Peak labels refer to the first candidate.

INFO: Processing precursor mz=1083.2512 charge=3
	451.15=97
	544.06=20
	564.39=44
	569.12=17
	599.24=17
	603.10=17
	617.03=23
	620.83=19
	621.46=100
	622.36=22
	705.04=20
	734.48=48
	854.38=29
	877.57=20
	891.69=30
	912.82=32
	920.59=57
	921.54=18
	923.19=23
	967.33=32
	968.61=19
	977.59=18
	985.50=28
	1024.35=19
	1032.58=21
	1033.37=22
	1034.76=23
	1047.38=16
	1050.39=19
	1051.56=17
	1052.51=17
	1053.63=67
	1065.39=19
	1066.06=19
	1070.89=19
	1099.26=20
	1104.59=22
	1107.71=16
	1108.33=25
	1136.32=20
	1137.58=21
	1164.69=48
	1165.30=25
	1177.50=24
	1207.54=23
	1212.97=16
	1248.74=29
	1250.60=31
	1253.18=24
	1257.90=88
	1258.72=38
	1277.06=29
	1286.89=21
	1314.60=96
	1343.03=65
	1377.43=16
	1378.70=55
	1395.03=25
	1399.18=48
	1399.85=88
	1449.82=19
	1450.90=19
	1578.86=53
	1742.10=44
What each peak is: y1 451.15, y2 564.39, y3 621.46, y4 734.48, y6 920.59, y8 1104.59, b4 854.38, b5 967.33, b6 1024.35, b7 1137.58, b8 1250.60, b9 1378.70, b10 1449.82, b11 1578.86, b12 1742.10, b17++ 1108.33, b18++ 1164.69, b20++ 1257.90, b22++ 1343.03, b23++ 1399.18, b14-H2O++ 977.59, b17-H2O++ 1099.26, b20-H2O++ 1248.74, y22++ or b21++ 1314.60, y3 M+1 622.36, y6 M+1 921.54, b10 M+1 1450.90
Rank 1: [TMTpro]-WEAYLGLLQAEYTEGDALDALGLK[TMTpro]
Confidence in the match: near certain
Also possible: nothing close
Mods: a TMTpro tag on the N-terminus and a TMTpro tag on K24
Chemical formula: C137[13C]14H233N29[15N]4O45
Precursor error: +0.3 ppm
Bond coverage: 16 of 23
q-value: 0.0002
Source protein: DNA-directed RNA polymerases I, II, and III subunit RPABC5 (Polr2l, P62876)
Protein positions: 18-41
Species: Mus musculus
Residues the ladder does not order: W1-Y4, T13-D16, D19-A20

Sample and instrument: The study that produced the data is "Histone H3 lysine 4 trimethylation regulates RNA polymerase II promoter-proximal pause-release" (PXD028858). organism=Mus musculus. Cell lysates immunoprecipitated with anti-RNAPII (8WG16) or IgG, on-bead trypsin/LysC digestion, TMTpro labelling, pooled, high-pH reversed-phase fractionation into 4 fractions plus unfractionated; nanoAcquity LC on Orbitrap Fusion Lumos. Sample conditions: strain: E14 embryonic stem cells, DPY30-mAID; material: cells; extract: immunoprecipitate; mixed conditions: vehicle (DMSO) 0 h and auxin 8 h; anti-RNA polymerase II and IgG control pull-downs. For digestion, trypsin was used. Recorded with CID fragmentation (instrument: Orbitrap Fusion Lumos). Expect fragment mass errors of up to 0.5 m/z.